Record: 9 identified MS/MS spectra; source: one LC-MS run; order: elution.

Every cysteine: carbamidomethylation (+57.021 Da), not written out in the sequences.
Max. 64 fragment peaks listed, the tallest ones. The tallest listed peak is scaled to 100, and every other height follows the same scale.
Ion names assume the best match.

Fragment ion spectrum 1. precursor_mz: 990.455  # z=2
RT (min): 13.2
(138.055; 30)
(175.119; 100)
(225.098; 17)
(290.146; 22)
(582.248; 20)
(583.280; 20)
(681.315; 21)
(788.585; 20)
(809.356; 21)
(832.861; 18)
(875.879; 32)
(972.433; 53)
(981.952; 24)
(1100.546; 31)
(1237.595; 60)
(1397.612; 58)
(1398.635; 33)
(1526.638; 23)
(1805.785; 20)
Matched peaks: 175.119 (y1 +R), 290.146 (y2 +D), 582.248 (y4 +YE), 681.315 (y5 +V), 972.433 (y7 +YQ), 1100.546 (y8 +K), 1237.595 (y9 +H), 1397.612 (y10 +C), 1526.638 (y11 +E), 875.879 (y13 2+ +SH), 583.280 (b5), 1398.635 (b11), 1805.785 (b14 +YED), 981.952 (precursor-NH3 2+), 225.098 (internal SH)
First choice: TKSHECHKYQVYEDR
Conf.: confident
Modified residues: only the fixed ones | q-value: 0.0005

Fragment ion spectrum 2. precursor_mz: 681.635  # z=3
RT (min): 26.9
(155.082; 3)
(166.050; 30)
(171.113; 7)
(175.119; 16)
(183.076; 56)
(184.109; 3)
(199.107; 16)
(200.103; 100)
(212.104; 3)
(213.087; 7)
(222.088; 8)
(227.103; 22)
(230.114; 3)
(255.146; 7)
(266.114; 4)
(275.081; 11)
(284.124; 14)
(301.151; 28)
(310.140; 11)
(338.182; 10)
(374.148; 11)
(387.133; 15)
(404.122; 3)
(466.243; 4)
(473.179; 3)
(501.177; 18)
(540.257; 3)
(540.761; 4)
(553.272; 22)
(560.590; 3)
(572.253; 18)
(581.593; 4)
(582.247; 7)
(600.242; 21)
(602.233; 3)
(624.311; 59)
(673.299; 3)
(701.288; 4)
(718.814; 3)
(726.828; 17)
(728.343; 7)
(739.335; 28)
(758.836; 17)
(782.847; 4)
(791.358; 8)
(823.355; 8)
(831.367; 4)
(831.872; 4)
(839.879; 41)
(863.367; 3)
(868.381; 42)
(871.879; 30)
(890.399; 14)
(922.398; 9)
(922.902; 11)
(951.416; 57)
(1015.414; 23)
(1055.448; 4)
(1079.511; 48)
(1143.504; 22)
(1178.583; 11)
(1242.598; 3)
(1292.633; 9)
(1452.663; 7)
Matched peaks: 175.119 (y1 +R), 338.182 (y2 +Y), 466.243 (y3 +Q), 553.272 (y4 +S), 624.311 (y5 +A), 739.335 (y6 +D), 868.381 (y7 +E), 1015.414 (y8 +M[+15.9949]), 1143.504 (y9 +K), 572.253 (y9 2+), 1242.598 (y10 +V), 758.836 (y12 2+ +CN), 823.355 (y13 2+ +E), 871.879 (y14 2+ +P), 922.398 (y15 2+ +T), 200.103 (b2 +AQ), 301.151 (b3 +T), 951.416 (y8-CH4SO), 1079.511 (y9-CH4SO), 540.257 (y9-CH4SO 2+), 1178.583 (y10-CH4SO), 1452.663 (y12-CH4SO), 726.828 (y12-CH4SO 2+), 791.358 (y13-CH4SO 2+), 839.879 (y14-CH4SO 2+), 863.367 (y14-NH3 2+), 890.399 (y15-CH4SO 2+), 183.076 (b2-NH3), 284.124 (b3-NH3), 701.288 (b12-H2O 2+), 171.113 (internal TP-CO), 199.107 (internal TP), 212.104 (internal QT-H2O), 227.103 (internal PE), 230.114 (internal QT), 275.081 (internal CN), 374.148 (internal CNV), 387.133 (internal PEC), 404.122 (internal ECN), 501.177 (internal PECN), 600.242 (internal PECNV), 728.343 (internal PECNVK), 540.761 (y9-CH4SO 2+ isotope), 922.902 (y15 2+ isotope)
First choice: AQTPECNVKM[+15.9949]EDASQYR
Conf.: confident
Modified residues: oxidation on M10 | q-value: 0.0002

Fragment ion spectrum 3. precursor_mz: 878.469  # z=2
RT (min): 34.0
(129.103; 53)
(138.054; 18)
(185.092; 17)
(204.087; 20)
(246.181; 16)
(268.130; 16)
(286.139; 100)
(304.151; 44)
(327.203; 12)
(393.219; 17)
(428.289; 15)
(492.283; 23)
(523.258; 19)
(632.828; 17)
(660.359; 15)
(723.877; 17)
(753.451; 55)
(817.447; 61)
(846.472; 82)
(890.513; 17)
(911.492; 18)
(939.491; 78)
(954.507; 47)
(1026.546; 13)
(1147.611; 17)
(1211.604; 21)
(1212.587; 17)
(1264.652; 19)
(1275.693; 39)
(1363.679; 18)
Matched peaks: 246.181 (y2 +VK), 393.219 (y3 +M[+15.9949]), 492.283 (y4 +V), 817.447 (y7 +PVE), 954.507 (y8 +H), 1211.604 (y11 +DAA), 304.151 (b3 +TTT), 660.359 (b6 +IKD), 939.491 (b9 +AAH), 1264.652 (b12 +PVE), 632.828 (b12 2+), 129.103 (y1-H2O), 428.289 (y4-CH4SO), 753.451 (y7-CH4SO), 890.513 (y8-CH4SO), 1147.611 (y11-CH4SO), 185.092 (b2-H2O), 286.139 (b3-H2O), 911.492 (a9), 846.472 (precursor-CH4SO 2+)
First choice: TTTIKDAAHPVEVM[+15.9949]VK
Conf.: confident
Modified residues: oxidation on M14 | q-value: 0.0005

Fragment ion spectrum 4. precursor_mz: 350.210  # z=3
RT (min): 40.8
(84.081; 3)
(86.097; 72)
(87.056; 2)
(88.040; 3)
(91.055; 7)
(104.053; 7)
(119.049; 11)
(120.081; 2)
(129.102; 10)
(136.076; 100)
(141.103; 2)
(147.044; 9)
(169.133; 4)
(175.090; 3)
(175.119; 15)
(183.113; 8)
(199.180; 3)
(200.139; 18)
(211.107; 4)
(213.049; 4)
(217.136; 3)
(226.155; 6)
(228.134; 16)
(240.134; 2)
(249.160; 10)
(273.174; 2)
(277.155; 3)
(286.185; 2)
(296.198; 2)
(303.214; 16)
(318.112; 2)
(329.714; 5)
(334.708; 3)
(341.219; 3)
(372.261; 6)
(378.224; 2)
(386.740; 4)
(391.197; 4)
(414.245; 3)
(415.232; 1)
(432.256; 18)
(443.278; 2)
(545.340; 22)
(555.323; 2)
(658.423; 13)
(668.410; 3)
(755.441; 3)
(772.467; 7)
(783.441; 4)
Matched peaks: 175.119 (y1 +R), 303.214 (y2 +K), 432.256 (y3 +E), 545.340 (y4 +I), 273.174 (y4 2+), 658.423 (y5 +L), 329.714 (y5 2+), 772.467 (y6 +N), 386.740 (y6 2+), 443.278 (y7 2+ +L), 277.155 (b2 +YL), 391.197 (b3 +N), 286.185 (y2-NH3), 414.245 (y3-H2O), 415.232 (y3-NH3), 755.441 (y6-NH3), 378.224 (y6-NH3 2+), 249.160 (a2), 200.139 (internal LN-CO), 228.134 (internal LN), 341.219 (internal LNL), 84.081 (imm. K-NH3), 86.097 (imm. L/I), 87.056 (imm. N), 136.076 (imm. Y)
First choice: YLNLIEKR
Conf.: confident
Modified residues: none | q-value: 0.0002

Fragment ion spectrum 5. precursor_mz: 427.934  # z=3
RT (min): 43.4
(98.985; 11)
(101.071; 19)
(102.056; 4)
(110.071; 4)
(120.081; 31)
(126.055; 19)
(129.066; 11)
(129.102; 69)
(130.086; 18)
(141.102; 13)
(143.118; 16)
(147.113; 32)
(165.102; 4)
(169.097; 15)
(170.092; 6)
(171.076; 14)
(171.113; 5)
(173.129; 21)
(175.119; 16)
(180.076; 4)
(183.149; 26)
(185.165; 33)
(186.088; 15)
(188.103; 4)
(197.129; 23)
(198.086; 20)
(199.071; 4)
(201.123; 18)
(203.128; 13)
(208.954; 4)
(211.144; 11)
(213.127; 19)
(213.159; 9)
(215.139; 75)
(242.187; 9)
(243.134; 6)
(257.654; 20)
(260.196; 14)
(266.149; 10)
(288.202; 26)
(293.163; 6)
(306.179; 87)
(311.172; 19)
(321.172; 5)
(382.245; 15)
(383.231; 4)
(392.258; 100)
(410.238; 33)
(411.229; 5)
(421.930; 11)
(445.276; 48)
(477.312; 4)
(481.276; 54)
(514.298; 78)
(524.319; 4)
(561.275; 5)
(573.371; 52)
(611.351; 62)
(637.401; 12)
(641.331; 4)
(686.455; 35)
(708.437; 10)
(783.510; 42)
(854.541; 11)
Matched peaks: 147.113 (y1 +K), 260.196 (y2 +L), 445.276 (y4 +GQ), 573.371 (y5 +K), 686.455 (y6 +L), 783.510 (y7 +P), 392.258 (y7 2+), 854.541 (y8 +A), 477.312 (y9 2+ +V), 129.102 (y1-H2O), 130.086 (y1-NH3), 242.187 (y2-H2O), 198.086 (b2-H2O), 199.071 (b2-NH3), 311.172 (b3-H2O), 410.238 (b4-H2O), 481.276 (b5-H2O), 101.071 (a1), 188.103 (a2), 421.930 (precursor-H2O 3+), 524.319 (internal PLKGQ), 637.401 (internal PLKGQL)
First choice: QSLVAPLKGQLK
Conf.: confident
Modified residues: none | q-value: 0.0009

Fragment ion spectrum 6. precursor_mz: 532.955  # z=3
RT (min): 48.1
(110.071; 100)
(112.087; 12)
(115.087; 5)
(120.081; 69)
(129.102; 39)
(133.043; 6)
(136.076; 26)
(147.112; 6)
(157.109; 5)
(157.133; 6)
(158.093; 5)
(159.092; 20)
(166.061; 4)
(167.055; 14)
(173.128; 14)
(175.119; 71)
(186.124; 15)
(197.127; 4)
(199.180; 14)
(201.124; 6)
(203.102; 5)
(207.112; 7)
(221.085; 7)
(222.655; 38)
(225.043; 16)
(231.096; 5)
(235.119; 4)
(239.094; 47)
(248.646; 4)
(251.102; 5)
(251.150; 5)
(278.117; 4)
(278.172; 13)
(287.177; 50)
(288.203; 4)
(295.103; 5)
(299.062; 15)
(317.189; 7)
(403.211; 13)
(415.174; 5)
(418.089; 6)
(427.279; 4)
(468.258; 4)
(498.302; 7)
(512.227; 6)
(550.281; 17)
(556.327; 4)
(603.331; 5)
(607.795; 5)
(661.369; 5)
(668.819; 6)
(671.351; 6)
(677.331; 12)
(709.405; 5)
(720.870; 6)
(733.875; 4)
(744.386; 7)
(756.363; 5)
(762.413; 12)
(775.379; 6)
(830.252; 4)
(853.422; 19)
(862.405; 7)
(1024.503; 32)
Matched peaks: 175.119 (y1 +R), 222.655 (y3 2+ +IR), 287.177 (y4 2+ +E), 550.281 (y8 2+), 607.795 (y9 2+ +D), 498.302 (b4), 661.369 (b5 +Y), 762.413 (b6 +T), 1024.503 (b8 +FD), 157.109 (y1-H2O), 158.093 (y1-NH3), 427.279 (y3-NH3), 278.172 (y4-H2O 2+), 671.351 (y5-NH3), 677.331 (y10-NH3 2+), 733.875 (y11-NH3 2+), 199.180 (a2), 112.087 (imm. R-NH3), 120.081 (imm. F), 136.076 (imm. Y)
First choice: LLRDYTFDEIRR
Conf.: confident
Modified residues: none | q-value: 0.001

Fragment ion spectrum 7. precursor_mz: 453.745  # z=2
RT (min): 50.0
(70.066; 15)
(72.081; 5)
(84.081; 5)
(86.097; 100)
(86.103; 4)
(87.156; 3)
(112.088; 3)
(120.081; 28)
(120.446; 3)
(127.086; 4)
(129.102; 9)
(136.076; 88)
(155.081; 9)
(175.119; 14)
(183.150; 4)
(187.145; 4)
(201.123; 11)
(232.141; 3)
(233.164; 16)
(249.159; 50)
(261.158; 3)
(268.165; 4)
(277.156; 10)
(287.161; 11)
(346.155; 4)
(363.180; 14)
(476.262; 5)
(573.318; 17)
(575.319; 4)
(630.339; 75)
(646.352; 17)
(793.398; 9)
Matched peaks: 175.119 (y1 +R), 232.141 (y2 +G), 363.180 (y3 +M), 476.262 (y4 +I), 573.318 (y5 +P), 287.161 (y5 2+), 630.339 (y6 +G), 793.398 (y7 +Y), 277.156 (b2 +LY), 346.155 (y3-NH3), 249.159 (a2), 127.086 (internal GP-CO), 155.081 (internal GP), 268.165 (internal GPI), 70.066 (imm. P), 86.097 (imm. L/I), 112.088 (imm. R-NH3), 136.076 (imm. Y)
First choice: LYGPIMGR
Conf.: fairly confident
Modified residues: none | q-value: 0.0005

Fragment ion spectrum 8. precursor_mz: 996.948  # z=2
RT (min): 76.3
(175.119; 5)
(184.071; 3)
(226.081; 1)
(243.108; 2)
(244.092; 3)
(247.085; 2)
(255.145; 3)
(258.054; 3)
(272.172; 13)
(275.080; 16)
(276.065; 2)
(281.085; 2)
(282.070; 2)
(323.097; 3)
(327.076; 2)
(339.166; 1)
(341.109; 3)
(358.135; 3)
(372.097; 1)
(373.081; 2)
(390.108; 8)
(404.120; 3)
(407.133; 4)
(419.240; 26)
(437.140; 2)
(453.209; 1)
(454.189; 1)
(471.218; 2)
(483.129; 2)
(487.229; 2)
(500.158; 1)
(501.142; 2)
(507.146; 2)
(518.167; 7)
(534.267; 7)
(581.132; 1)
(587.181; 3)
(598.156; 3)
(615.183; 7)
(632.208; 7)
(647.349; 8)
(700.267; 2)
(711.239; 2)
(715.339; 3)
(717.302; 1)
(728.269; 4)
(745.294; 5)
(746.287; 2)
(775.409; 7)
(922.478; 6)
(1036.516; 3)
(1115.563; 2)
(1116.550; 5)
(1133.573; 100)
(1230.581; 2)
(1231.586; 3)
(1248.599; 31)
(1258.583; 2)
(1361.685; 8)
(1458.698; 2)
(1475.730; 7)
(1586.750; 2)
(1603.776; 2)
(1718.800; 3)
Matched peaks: 175.119 (y1 +R), 272.172 (y2 +P), 419.240 (y3 +F), 534.267 (y4 +D), 647.349 (y5 +L), 775.409 (y6 +Q), 922.478 (y7 +F), 1036.516 (y8 +N), 1133.573 (y9 +P), 1248.599 (y10 +D), 1361.685 (y11 +I), 1475.730 (y12 +N), 1603.776 (y13 +Q), 1718.800 (y14 +D), 275.080 (b2 +NC), 390.108 (b3 +D), 518.167 (b4 +Q), 632.208 (b5 +N), 745.294 (b6 +I), 255.145 (y2-NH3), 1115.563 (y9-H2O), 1116.550 (y9-NH3), 1230.581 (y10-H2O), 1458.698 (y12-NH3), 1586.750 (y13-NH3), 258.054 (b2-NH3), 372.097 (b3-H2O), 373.081 (b3-NH3), 500.158 (b4-H2O), 501.142 (b4-NH3), 615.183 (b5-NH3), 728.269 (b6-NH3), 247.085 (a2), 717.302 (a6), 243.108 (internal QN), 244.092 (internal DQ), 276.065 (internal CD), 358.135 (internal DQN), 404.120 (internal CDQ), 471.218 (internal DQNI), 487.229 (internal PNFQ), 715.339 (internal PNFQLD)
First choice: NCDQNIDPNFQLDFPR
Conf.: confident
Modified residues: only the fixed ones | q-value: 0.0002

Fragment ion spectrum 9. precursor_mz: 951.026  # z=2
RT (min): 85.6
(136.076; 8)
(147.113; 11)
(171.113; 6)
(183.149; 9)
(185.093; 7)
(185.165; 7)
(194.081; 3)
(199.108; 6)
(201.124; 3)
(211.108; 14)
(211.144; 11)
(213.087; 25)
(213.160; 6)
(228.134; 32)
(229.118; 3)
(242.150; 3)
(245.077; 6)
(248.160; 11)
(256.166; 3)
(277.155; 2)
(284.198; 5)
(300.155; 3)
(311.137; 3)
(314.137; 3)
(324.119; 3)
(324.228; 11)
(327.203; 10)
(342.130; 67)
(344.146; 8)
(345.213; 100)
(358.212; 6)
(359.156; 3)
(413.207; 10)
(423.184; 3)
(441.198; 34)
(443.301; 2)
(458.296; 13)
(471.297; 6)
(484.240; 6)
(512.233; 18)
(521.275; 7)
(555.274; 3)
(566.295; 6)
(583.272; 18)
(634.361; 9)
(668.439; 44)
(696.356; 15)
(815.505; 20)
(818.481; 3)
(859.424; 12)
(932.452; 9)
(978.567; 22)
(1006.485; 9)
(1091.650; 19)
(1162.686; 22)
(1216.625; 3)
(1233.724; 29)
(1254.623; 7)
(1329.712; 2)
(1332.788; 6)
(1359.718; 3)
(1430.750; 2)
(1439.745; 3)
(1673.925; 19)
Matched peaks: 147.113 (y1 +K), 248.160 (y2 +T), 345.213 (y3 +P), 458.296 (y4 +I), 668.439 (y6 +PI), 815.505 (y7 +F), 978.567 (y8 +Y), 1091.650 (y9 +L), 1162.686 (y10 +A), 1233.724 (y11 +A), 1332.788 (y12 +V), 1673.925 (y15 +PDE), 228.134 (b2 +VQ), 327.203 (y3-H2O), 211.108 (b2-NH3), 423.184 (b4-NH3), 171.113 (internal VA), 183.149 (internal PI-CO), 185.093 (internal PD-CO), 199.108 (internal PT), 201.124 (internal EV-CO), 211.144 (internal PI), 213.087 (internal PD), 229.118 (internal EV), 242.150 (internal VAA), 245.077 (internal DE), 256.166 (internal AAL), 277.155 (internal LY), 300.155 (internal EVA), 311.137 (internal YF), 324.119 (internal PDE-H2O), 324.228 (internal PII), 342.130 (internal PDE), 344.146 (internal DEV), 358.212 (internal FPI), 441.198 (internal PDEV), 471.297 (internal FPII), 512.233 (internal PDEVA), 521.275 (internal LYFP), 583.272 (internal PDEVAA), 136.076 (imm. Y)
First choice: VQPDEVAALYFPIIPTK
Conf.: confident
Modified residues: none | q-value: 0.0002

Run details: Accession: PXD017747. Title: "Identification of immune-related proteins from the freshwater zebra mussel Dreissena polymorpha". This sample is of Dreissena polymorpha origin. Proteins were digested with trypsin. The instrument was Q Exactive HF.